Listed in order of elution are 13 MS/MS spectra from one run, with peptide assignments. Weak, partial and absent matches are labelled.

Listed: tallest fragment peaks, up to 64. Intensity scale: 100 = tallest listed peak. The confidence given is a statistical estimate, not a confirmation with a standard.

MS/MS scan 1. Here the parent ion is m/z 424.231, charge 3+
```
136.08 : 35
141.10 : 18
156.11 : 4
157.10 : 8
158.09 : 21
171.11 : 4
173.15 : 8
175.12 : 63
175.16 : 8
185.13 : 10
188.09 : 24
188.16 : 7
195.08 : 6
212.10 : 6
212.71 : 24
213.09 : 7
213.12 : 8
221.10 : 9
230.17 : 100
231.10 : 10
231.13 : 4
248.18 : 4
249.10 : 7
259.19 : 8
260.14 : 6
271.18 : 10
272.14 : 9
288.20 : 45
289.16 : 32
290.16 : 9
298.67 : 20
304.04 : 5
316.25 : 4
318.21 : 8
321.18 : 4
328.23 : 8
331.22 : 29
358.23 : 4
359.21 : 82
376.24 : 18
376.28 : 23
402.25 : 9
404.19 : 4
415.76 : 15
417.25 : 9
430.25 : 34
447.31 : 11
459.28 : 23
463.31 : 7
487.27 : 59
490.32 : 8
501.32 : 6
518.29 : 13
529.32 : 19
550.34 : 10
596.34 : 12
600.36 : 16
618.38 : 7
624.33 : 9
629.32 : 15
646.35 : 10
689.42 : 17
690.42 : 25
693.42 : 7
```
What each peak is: [(175.12, "y1 +R"), (288.20, "y2 +I"), (417.25, "y3 +E"), (518.29, "y4 +T"), (646.35, "y5 +Q"), (359.21, "b1 +(+229.16)-E"), (487.27, "b2 +Q"), (624.33, "b3 +H"), (158.09, "y1-NH3"), (271.18, "y2-NH3"), (629.32, "y5-NH3"), (331.22, "a1"), (459.28, "a2"), (596.34, "a3"), (230.17, "intact tag")]
Candidate: (+229.16)-EQHQTEIR as its M+1 isotope (confidence 0.99)
PTMs: a TMT 6/10/11-plex tag on the N-terminus
Backbone bonds with an ion: 7 of 7
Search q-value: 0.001

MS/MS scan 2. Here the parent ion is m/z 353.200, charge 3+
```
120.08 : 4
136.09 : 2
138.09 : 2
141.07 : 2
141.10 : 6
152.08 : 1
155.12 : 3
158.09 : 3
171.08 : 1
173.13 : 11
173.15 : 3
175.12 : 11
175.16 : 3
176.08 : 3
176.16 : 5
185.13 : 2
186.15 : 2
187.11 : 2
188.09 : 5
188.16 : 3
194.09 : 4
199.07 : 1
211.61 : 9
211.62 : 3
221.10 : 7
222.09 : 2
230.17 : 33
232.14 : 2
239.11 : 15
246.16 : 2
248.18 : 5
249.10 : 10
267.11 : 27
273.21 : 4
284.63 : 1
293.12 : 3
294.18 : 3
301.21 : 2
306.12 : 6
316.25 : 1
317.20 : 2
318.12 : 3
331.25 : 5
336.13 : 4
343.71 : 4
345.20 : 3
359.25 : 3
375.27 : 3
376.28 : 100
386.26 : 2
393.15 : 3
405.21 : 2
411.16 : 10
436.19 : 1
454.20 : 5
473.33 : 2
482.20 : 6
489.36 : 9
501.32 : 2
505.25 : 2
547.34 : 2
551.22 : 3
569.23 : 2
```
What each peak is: [(376.28, "y1 +K(+229.16)"), (489.36, "y2 +I"), (267.11, "b2 +HE"), (411.16, "b4 +SG"), (482.20, "b5 +A"), (569.23, "b6 +S"), (359.25, "y1-NH3"), (249.10, "b2-H2O"), (336.13, "b3-H2O"), (393.15, "b4-H2O"), (551.22, "b6-H2O"), (239.11, "a2"), (454.20, "a5"), (230.17, "intact tag")]
Candidate: HESGASIK(+229.16) (confidence 0.99)
PTMs: a TMT 6/10/11-plex tag on K8
Backbone bonds with an ion: 5 of 7
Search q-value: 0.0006

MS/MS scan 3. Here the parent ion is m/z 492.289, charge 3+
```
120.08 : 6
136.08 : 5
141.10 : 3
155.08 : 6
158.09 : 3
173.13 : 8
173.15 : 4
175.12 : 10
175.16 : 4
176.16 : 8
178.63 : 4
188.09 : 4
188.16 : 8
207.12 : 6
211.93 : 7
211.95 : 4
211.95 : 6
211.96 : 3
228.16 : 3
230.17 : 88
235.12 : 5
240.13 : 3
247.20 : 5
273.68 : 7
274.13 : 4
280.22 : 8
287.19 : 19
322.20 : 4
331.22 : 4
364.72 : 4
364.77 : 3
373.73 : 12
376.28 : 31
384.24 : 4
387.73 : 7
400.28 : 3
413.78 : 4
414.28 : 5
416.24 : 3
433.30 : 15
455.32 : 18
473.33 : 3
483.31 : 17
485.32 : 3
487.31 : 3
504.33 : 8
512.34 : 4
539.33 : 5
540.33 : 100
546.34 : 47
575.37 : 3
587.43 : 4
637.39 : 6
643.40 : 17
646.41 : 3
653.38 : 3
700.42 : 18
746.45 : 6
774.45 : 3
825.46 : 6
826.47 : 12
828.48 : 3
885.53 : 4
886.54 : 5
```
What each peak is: no ion series assigned
Candidate: no peptide assigned

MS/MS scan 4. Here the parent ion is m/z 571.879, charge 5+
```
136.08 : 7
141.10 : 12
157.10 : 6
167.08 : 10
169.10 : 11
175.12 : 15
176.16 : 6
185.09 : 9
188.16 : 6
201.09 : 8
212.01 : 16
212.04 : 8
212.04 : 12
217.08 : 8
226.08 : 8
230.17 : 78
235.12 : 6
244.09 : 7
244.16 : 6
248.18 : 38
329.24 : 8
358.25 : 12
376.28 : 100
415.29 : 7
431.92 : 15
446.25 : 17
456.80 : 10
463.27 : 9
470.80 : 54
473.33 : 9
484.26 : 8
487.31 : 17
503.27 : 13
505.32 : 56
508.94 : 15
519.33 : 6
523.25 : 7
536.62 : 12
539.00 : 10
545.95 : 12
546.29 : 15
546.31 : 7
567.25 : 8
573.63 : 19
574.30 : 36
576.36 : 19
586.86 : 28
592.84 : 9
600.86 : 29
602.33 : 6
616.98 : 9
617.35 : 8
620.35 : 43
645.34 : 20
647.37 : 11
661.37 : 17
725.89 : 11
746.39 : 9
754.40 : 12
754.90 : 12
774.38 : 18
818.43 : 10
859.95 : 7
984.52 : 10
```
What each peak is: [(376.28, "y1 +K(+229.16)"), (505.32, "y2 +E"), (576.36, "y3 +A"), (446.25, "b2 +(+229.16)-SE"), (574.30, "b3 +Q"), (645.34, "b4 +A"), (774.38, "b5 +E"), (487.31, "y2-H2O"), (244.16, "y2-H2O 2+"), (523.25, "y7-NH3 2+"), (546.31, "a3"), (617.35, "a4"), (746.39, "a5"), (244.09, "int. AGD"), (230.17, "intact tag")]
Candidate: (+229.16)-SEQAEPPAAADTHEAGDQNEAEK(+229.16) as its M+2 isotope (confidence 0.90)
PTMs: a TMT 6/10/11-plex tag on the N-terminus and a TMT 6/10/11-plex tag on K23
Backbone bonds with an ion: 7 of 22
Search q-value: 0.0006

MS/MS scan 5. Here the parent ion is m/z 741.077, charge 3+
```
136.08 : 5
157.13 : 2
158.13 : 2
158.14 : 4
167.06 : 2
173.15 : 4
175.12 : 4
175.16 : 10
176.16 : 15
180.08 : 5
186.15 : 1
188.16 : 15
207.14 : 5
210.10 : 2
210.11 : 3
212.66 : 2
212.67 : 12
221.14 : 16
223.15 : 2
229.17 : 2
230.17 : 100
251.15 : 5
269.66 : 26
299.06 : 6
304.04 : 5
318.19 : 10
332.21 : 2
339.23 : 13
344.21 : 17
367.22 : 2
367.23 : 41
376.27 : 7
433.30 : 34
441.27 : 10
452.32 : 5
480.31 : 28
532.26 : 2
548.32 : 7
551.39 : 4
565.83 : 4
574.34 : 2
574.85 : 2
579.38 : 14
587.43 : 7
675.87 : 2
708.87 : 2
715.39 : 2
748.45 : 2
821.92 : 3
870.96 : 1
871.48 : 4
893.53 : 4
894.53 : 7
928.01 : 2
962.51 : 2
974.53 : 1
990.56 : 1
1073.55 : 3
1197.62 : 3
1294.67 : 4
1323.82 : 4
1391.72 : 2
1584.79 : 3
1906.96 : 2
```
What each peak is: [(376.27, "y1 +K(+229.16)"), (433.30, "y2 +G"), (548.32, "y3 +D"), (574.34, "y6 2+ +QNK(+229.16)"), (870.96, "y11 2+"), (367.23, "b1 +(+229.16)-H"), (480.31, "b2 +L"), (579.38, "b3 +V"), (871.48, "b5 +YE"), (1073.55, "b7 +SD"), (565.83, "y6-NH3 2+"), (339.23, "a1"), (452.32, "a2"), (551.39, "a3"), (715.39, "int. DQNK(+229.16)"), (136.08, "imm(Y)"), (230.17, "intact tag"), (574.85, "y6 2+ M+1")]
Candidate: (+229.16)-HLVYESDQNK(+229.16)DGK(+229.16) as its M+1 isotope (confidence 0.75) or (+229.16)-HLVYESDQN(+0.98)K(+229.16)DGK(+229.16) (confidence 0.10)

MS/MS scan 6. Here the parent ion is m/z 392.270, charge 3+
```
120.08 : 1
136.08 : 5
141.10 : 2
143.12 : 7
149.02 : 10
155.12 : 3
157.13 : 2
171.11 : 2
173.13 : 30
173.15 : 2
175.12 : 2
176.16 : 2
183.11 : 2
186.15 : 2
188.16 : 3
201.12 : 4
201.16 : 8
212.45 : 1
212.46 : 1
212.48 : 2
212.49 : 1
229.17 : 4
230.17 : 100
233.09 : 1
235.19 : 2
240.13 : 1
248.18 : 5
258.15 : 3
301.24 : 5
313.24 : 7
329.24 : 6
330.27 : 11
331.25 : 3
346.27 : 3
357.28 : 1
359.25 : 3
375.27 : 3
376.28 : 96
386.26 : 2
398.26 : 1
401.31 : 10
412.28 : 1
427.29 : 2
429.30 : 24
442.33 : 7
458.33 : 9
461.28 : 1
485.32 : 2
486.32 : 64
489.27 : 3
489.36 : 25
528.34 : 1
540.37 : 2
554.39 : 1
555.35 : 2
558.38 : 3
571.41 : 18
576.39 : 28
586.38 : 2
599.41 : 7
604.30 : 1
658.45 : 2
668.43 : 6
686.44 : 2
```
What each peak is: [(376.28, "y1 +K(+229.16)"), (489.36, "y2 +L"), (576.39, "y3 +S"), (429.30, "b2 +K(+229.16)A"), (486.32, "b3 +G"), (599.41, "b4 +L"), (686.44, "b5 +S"), (359.25, "y1-NH3"), (558.38, "y3-H2O"), (412.28, "b2-NH3"), (668.43, "b5-H2O"), (330.27, "a1"), (401.31, "a2"), (458.33, "a3"), (571.41, "a4"), (658.45, "a5"), (143.12, "int. GL-CO"), (171.11, "int. GL"), (173.13, "int. LS-CO"), (183.11, "int. LS-H2O"), (201.12, "int. LS"), (240.13, "int. GLS-H2O"), (258.15, "int. GLS"), (230.17, "intact tag")]
Candidate: K(+229.16)AGLSLK(+229.16) (confidence 0.75)

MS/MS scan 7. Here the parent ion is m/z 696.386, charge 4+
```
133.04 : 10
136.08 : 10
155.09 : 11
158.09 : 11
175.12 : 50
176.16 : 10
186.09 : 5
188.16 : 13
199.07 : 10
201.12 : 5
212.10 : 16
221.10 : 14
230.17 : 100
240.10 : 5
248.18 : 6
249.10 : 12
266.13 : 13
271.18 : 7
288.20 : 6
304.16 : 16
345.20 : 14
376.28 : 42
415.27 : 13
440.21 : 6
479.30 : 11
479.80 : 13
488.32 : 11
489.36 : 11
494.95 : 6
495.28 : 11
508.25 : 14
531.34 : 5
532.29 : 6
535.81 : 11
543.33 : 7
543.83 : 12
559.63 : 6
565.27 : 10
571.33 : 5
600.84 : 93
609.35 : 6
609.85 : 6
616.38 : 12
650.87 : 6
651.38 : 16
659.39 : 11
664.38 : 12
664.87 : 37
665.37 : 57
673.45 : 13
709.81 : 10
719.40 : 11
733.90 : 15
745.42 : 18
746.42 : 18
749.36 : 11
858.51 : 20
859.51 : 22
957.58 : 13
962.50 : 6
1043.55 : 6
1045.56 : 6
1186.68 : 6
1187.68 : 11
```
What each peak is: [(175.12, "y1 +R"), (288.20, "y2 +L"), (488.32, "y4 +SI"), (616.38, "y5 +Q"), (745.42, "y6 +E"), (858.51, "y7 +L"), (1186.68, "y10 +TQV"), (415.27, "b3 2+ +(+229.16)-K(+229.16)QN"), (479.30, "b4 2+ +Q"), (543.33, "b5 2+ +Q"), (600.84, "b6 2+ +D"), (664.87, "b7 2+ +Q"), (158.09, "y1-NH3"), (271.18, "y2-NH3"), (230.17, "intact tag"), (479.80, "b4 2+ M+1"), (543.83, "b5 2+ M+1"), (665.37, "b7 2+ M+1"), (746.42, "y6 M+1"), (859.51, "y7 M+1"), (1187.68, "y10 M+1")]
Candidate: (+229.16)-K(+229.16)QNQQDQHQTQVLEQSILR as its M+3 isotope (confidence 0.55) or (+229.16)-K(+229.16)QNQQDQ(+0.98)HQTQVLEQSILR as its M+2 isotope (confidence 0.15) or (+229.16)-K(+229.16)QNQQDQHQTQ(+0.98)VLEQSILR as its M+2 isotope (confidence 0.10) or (+229.16)-K(+229.16)QNQ(+0.98)QDQHQTQVLEQSILR as its M+2 isotope (confidence 0.10)

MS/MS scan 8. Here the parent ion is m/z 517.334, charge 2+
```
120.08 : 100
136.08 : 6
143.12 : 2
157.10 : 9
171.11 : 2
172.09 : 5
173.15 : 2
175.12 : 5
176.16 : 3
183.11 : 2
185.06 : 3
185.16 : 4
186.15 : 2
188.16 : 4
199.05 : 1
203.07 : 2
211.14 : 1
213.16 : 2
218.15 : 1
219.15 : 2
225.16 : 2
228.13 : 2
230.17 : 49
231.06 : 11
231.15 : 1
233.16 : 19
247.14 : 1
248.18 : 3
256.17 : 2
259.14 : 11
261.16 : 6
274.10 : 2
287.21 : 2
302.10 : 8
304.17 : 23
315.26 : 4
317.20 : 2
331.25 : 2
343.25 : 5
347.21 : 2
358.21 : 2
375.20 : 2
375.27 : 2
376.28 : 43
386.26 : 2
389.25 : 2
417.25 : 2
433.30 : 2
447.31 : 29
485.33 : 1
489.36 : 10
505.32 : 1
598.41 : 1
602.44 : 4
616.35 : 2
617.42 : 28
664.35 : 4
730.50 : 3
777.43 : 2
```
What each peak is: [(376.28, "y1 +K(+229.16)"), (447.31, "y2 +A"), (617.42, "y4 +VA"), (730.50, "y5 +I"), (157.10, "b2 +GV"), (304.17, "b3 +F"), (417.25, "b4 +I"), (389.25, "a4"), (143.12, "int. VA-CO"), (171.11, "int. VA"), (185.16, "int. IV-CO"), (213.16, "int. IV"), (219.15, "int. VF-CO"), (233.16, "int. FI-CO"), (247.14, "int. VF"), (261.16, "int. FI"), (120.08, "imm(F)"), (230.17, "intact tag")]
Candidate: GVFIVAAK(+229.16) (confidence 0.95)
PTMs: a TMT 6/10/11-plex tag on K8
Backbone bonds with an ion: 5 of 7
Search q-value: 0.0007

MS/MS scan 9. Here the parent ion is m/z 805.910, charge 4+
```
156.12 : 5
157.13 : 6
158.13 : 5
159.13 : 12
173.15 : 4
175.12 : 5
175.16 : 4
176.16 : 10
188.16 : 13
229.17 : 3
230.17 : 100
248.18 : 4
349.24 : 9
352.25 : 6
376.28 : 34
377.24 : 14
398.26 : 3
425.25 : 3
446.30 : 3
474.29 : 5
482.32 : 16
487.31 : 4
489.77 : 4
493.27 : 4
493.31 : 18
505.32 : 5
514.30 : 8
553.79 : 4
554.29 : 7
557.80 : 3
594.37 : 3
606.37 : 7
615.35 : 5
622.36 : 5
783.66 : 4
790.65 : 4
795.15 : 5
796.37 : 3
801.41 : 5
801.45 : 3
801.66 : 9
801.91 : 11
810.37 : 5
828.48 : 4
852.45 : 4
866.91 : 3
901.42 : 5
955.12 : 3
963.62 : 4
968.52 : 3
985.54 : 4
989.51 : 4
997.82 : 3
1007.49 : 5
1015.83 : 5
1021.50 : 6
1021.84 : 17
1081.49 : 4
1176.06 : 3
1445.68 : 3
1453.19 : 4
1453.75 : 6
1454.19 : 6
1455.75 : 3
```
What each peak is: [(376.28, "y1 +K(+229.16)"), (505.32, "y2 +E"), (606.37, "y3 +T"), (963.62, "y4 +K(+229.16)"), (482.32, "y4 2+"), (801.45, "y10 2+"), (989.51, "y13 2+ +C(+57.02)SE"), (1176.06, "y16 2+ +DEE"), (377.24, "b1 +(+229.16)-F"), (514.30, "b2 +H"), (615.35, "b3 +T"), (985.54, "b6 +VRD"), (493.27, "b6 2+"), (557.80, "b7 2+ +E"), (810.37, "b11 2+"), (866.91, "b12 2+ +L"), (487.31, "y2-H2O"), (968.52, "b6-NH3"), (901.42, "b13-H2O 2+"), (349.24, "a1"), (801.41, "parent-H2O 4+"), (801.66, "parent-NH3 4+"), (230.17, "intact tag"), (801.91, "parent-NH3 4+ M+1")]
Candidate: (+229.16)-FHTVRDEEC(+57.02)SELSMVADK(+229.16)TEK(+229.16) + a sodium ion in place of a proton (+21.982 Da) (site open) (confidence 0.90)

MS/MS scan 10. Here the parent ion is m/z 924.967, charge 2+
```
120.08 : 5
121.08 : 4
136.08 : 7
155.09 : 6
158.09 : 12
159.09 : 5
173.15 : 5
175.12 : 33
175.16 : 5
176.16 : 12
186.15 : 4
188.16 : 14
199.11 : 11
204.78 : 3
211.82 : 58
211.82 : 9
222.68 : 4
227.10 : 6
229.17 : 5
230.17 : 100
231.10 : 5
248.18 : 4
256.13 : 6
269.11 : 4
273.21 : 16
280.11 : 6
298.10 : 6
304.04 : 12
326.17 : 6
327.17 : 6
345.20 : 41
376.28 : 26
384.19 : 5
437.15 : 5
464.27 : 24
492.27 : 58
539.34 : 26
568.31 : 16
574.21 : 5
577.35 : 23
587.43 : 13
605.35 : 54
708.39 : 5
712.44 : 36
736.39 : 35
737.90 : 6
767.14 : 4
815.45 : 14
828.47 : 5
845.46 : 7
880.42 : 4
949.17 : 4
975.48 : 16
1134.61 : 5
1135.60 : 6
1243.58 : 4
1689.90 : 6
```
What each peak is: [(376.28, "y1 +K(+229.16)"), (539.34, "y2 +Y"), (815.45, "y4 +FE"), (975.48, "y5 +C(+57.02)"), (1243.58, "y7 +MH"), (345.20, "b1 +(+229.16)-D"), (492.27, "b2 +F"), (605.35, "b3 +I"), (736.39, "b4 +M"), (464.27, "a2"), (577.35, "a3"), (708.39, "a4"), (269.11, "int. MH"), (298.10, "int. HC(+57.02)"), (437.15, "int. C(+57.02)FE"), (574.21, "int. HC(+57.02)FE"), (120.08, "imm(F)"), (136.08, "imm(Y)"), (230.17, "intact tag")]
Candidate: (+229.16)-DFIMHC(+57.02)FEYK(+229.16) as its M+1 isotope (confidence 0.99)
PTMs: a TMT 6/10/11-plex tag on the N-terminus, carbamidomethylation on C6 and a TMT 6/10/11-plex tag on K10
Backbone bonds with an ion: 8 of 9
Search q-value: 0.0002

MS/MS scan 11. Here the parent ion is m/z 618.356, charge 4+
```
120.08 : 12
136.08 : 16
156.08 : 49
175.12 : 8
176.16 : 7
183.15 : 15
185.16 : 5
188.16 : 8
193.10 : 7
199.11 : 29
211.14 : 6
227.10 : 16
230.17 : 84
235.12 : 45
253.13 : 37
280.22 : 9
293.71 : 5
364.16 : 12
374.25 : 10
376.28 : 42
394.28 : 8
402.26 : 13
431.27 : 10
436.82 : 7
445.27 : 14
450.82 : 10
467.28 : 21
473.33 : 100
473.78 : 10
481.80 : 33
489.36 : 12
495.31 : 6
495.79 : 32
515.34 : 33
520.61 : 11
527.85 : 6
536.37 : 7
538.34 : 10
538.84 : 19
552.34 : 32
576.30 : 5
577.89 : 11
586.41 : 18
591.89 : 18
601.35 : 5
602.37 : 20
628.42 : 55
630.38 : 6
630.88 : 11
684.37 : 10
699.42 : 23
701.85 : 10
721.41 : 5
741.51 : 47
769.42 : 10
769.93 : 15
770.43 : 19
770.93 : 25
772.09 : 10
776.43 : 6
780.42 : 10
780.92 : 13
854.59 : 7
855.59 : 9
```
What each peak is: [(376.28, "y1 +K(+229.16)"), (473.33, "y2 +P"), (602.37, "y3 +E"), (699.42, "y4 +P"), (684.37, "y10 2+"), (445.27, "b4 2+"), (495.79, "b5 2+ +T"), (552.34, "b6 2+ +L"), (630.38, "b8 2+ +VG"), (780.42, "b10 2+ +YD(+21.98)"), (136.08, "imm(Y)"), (230.17, "intact tag"), (780.92, "b10 2+ M+1")]
Candidate: (+229.16)-K(+229.16)GMNTLVGYDLVPEPK(+229.16), carrying a sodium ion in place of a proton (+21.982 Da) at an undetermined site (confidence 0.90)

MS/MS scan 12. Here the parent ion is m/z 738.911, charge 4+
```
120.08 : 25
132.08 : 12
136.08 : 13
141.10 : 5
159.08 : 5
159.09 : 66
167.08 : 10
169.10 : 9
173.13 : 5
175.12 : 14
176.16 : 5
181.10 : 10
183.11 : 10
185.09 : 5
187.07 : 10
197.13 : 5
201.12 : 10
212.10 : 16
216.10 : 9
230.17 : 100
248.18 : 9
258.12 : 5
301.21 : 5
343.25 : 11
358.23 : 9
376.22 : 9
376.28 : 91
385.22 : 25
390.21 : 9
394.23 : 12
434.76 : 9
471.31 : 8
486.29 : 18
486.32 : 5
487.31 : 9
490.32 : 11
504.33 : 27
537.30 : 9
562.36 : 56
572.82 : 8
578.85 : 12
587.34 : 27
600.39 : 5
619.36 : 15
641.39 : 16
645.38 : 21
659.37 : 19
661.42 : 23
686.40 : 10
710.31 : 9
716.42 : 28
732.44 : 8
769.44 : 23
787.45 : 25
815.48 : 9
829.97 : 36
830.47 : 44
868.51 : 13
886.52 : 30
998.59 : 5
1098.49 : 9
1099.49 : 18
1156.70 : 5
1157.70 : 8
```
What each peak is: [(376.28, "y1 +K(+229.16)"), (562.36, "y2 +W"), (661.42, "y3 +V"), (1156.70, "y8"), (578.85, "y8 2+"), (537.30, "y13 3+"), (301.21, "b1 +(+229.16)-A"), (358.23, "b2 +G"), (486.29, "b3 +Q"), (587.34, "b4 +T"), (686.40, "b5 +V"), (787.45, "b6 +T"), (886.52, "b7 +V"), (769.44, "b6-H2O"), (868.51, "b7-H2O"), (159.09, "imm(W)"), (230.17, "intact tag"), (1157.70, "y8 M+1")]
Candidate: (+229.16)-AGQTVTVWAAGAGATHSPPSTLVWK(+229.16) as its M+1 isotope (confidence 0.99)
PTMs: a TMT 6/10/11-plex tag on the N-terminus and a TMT 6/10/11-plex tag on K25
Backbone bonds with an ion: 12 of 24
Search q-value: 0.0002

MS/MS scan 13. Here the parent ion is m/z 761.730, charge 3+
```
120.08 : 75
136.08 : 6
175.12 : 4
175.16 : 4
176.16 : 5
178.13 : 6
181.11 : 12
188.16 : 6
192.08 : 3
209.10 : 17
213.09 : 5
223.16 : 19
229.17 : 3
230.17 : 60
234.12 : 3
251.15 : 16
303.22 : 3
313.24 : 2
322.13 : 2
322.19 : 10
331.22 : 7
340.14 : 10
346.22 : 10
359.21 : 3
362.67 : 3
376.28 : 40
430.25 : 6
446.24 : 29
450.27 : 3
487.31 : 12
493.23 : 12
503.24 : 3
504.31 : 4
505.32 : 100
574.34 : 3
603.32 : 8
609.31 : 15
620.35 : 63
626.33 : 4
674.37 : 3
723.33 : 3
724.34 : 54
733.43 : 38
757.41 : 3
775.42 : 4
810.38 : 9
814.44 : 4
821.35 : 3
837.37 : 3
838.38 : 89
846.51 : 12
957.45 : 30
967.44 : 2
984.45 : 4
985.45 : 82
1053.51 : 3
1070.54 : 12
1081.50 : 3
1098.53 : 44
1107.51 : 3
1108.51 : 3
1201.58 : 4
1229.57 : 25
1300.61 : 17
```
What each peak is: [(376.28, "y1 +K(+229.16)"), (505.32, "y2 +E"), (620.35, "y3 +N(+0.98)"), (733.43, "y4 +I"), (846.51, "y5 +L"), (331.22, "b1 +(+229.16)-T"), (446.24, "b2 +D"), (609.31, "b3 +Y"), (724.34, "b4 +D"), (838.38, "b5 +N"), (985.45, "b6 +F"), (1098.53, "b7 +L"), (1229.57, "b8 +M"), (1300.61, "b9 +A"), (487.31, "y2-H2O"), (603.32, "y3-NH3"), (821.35, "b5-NH3"), (967.44, "b6-H2O"), (1081.50, "b7-NH3"), (303.22, "a1"), (810.38, "a5"), (957.45, "a6"), (1070.54, "a7"), (1201.58, "a8"), (181.11, "int. AH-CO"), (209.10, "int. AH"), (223.16, "int. HL-CO"), (251.15, "int. HL"), (322.19, "int. AHL"), (340.14, "int. MAH"), (120.08, "imm(F)"), (136.08, "imm(Y)"), (230.17, "intact tag")]
Candidate: (+229.16)-TDYDNFLMAHLIN(+0.98)EK(+229.16) (confidence 0.99)
PTMs: a TMT 6/10/11-plex tag on the N-terminus, deamidation on N13 and a TMT 6/10/11-plex tag on K15
Backbone bonds with an ion: 14 of 14
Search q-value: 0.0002

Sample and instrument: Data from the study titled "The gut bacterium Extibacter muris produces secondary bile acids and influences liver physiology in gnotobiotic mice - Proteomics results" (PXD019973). The sample originates from Mus musculus. Mice were colonized from birth with the minimal microbiota Oligo-MM with or without Extibacter muris and fed a low-fat or high-fat diet for eight weeks. Liver proteomes were measured by TMT-labelled untargeted proteomics to assess the effect of E. muris colonization. Recorded for this sample: material: liver. Protease for the digest: trypsin. Analysis was carried out on Q Exactive HF.